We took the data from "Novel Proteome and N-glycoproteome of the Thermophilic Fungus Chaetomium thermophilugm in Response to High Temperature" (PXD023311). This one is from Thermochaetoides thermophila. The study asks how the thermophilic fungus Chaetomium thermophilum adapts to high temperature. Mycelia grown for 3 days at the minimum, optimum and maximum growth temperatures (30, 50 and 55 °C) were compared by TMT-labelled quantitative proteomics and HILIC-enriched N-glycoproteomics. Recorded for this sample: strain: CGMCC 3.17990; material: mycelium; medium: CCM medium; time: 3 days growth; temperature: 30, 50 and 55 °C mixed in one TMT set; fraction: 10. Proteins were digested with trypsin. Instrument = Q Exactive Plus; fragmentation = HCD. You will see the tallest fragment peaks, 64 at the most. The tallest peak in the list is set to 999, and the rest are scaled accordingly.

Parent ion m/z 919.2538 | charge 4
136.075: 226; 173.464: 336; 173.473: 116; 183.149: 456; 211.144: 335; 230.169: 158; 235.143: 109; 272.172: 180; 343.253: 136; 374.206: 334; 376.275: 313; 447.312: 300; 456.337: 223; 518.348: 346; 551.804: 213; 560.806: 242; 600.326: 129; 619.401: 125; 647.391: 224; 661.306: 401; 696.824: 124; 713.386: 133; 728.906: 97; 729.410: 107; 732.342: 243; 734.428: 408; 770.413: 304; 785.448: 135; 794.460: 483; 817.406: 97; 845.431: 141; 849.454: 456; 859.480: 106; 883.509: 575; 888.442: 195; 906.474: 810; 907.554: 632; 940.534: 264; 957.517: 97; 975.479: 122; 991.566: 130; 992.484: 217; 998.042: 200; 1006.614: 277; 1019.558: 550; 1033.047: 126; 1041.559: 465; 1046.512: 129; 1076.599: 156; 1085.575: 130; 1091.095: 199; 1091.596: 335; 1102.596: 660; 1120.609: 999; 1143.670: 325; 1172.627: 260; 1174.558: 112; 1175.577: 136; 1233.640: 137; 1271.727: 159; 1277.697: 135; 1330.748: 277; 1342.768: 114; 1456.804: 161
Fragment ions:
136.075  Y immonium
183.149  int. PI-CO
211.144  int. PI
230.169  tag ion
343.253  b1
374.206  int. PIY
376.275  y1
447.312  y2
456.337  b2
518.348  y3
619.401  b3
647.391  y4
728.906  y11^2
729.410  y11^2 13C
734.428  b4
785.448  y12^2
794.460  y5
849.454  b5
883.509  y14^2
906.474  b6
940.534  y15^2
991.566  a7
998.042  y16^2
1006.614  y7
1019.558  b7
1033.047  y17-NH3^2
1041.559  y17^2
1091.095  y18^2
1091.596  y18^2 13C
1102.596  b8-H2O
1120.609  b8
1143.670  y8
1172.627  y19^2
1271.727  y9
1277.697  y21^2
1330.748  b10
1342.768  y10
1456.804  y11
Putative peptide: [TMT6plex]-ILYDN[Deamidated]GLTPIYVSDNPVLNAQHVLFEAAK[TMT6plex]
Estimated probability: 0.99
Close rivals: -
Molecular formula: C164[13C]8H267N37[15N]2O49; Theoretical neutral mass: 3672.9809 Da; Mass error: +1.4 ppm; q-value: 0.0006; Species: Chaetomium thermophilum; Observed mass: 3672.986 Da; Residues the ladder does not order: P9-I10, P16-V17, V23-L24